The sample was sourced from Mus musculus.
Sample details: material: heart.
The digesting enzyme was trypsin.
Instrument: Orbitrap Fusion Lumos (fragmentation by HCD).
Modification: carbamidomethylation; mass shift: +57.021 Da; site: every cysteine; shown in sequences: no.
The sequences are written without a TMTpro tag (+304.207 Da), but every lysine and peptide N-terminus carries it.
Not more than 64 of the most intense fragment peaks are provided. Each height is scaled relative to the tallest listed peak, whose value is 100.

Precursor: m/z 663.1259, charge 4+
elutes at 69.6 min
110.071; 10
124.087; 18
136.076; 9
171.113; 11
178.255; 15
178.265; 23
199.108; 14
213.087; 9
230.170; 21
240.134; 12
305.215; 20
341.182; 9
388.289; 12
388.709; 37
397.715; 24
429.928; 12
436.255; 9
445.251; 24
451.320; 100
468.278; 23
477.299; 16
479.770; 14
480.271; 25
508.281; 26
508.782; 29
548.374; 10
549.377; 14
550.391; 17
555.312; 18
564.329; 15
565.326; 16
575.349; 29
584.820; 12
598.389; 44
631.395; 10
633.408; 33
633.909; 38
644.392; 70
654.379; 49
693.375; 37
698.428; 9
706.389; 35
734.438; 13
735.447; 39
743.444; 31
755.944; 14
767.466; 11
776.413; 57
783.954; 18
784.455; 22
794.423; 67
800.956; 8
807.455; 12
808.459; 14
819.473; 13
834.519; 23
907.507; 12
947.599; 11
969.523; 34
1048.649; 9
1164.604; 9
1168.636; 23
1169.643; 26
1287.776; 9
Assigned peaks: Imm-H 110.071; int. PT-CO 171.113; int. PT 199.108; int. DP 213.087; int. PAA 240.134; cleaved tag 305.215; int. TPAA 341.182; y_9+++ 429.928; y_1+ 451.320; b_2+ 477.299; b_3+ 564.329; y_2+ 598.389; y_9++ 644.392; b_4+ 693.375; y_11-H2O++ 734.438; y_3+ 735.447; y_11++ 743.444; b_5-H2O+ 776.413; b_5+ 794.423; y_12++ 800.956; y_4+ 834.519; b_6+ 907.507; y_5+ 947.599; y_6+ 1048.649; b_9+ 1164.604; y_9+ 1287.776
Candidate: ATSETLAADPTPAATIVHFK (prob. 0.99)
Mods: only the fixed ones
Elemental formula: C107[13C]14H195N25[15N]4O36
Calculated monoisotopic mass: 2648.4671 Da
Share of listed intensity explained: 46%
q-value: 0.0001
From protein: Tensin-1 (Tns1, E9Q0S6)
Residues the ladder does not order: A1-T2, P10-T11, P12-A14